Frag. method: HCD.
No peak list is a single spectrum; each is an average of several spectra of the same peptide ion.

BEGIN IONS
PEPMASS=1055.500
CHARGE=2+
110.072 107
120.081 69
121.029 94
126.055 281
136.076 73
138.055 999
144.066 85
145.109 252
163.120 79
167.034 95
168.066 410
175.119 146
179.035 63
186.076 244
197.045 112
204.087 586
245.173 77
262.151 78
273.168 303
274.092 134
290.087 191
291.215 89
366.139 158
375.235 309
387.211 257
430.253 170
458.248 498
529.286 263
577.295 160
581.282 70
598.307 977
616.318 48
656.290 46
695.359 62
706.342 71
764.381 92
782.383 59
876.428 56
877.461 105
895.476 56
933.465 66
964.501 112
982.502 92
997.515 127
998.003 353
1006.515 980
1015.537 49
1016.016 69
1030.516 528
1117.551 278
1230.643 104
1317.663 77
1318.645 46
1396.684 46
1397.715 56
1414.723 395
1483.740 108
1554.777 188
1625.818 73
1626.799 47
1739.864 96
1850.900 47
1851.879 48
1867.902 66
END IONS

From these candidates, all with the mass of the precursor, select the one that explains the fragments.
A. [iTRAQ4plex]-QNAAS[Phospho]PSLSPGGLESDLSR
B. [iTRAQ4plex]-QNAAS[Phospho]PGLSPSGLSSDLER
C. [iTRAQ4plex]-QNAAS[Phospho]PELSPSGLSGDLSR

[iTRAQ4plex]-QNAAS[Phospho]PSLSPGGLESDLSR, option A. For the b and y ions, the match counts are 15 for A, 9 for B and 9 for C.

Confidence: 0.98
Explained peaks: y1 +R 175.119; y2 +S 262.151; y3 +L 375.235; y5 +SD 577.295; y6 +E 706.342; y9 +GGL 933.465; y10 +P 1030.516; y11 +S 1117.551; y12 +L 1230.643; y13 +S 1317.663; y14 +P 1414.723; b1 +[iTRAQ4plex]-Q 273.168; b2 +N 387.211; b3 +A 458.248; b4 +A 529.286; y15-H3PO4 1483.740; y16-H3PO4 1554.777; y17-H3PO4 1625.818; y18-H3PO4 1739.864; b5-H3PO4 598.307; b6-H3PO4 695.359; b8-H3PO4 895.476; b9-H3PO4 982.502; a1 245.173; a3 430.253; prec-H3PO4 2+ 1006.515; whole tag 145.109; y13 M+1 1318.645; y17-H3PO4 M+1 1626.799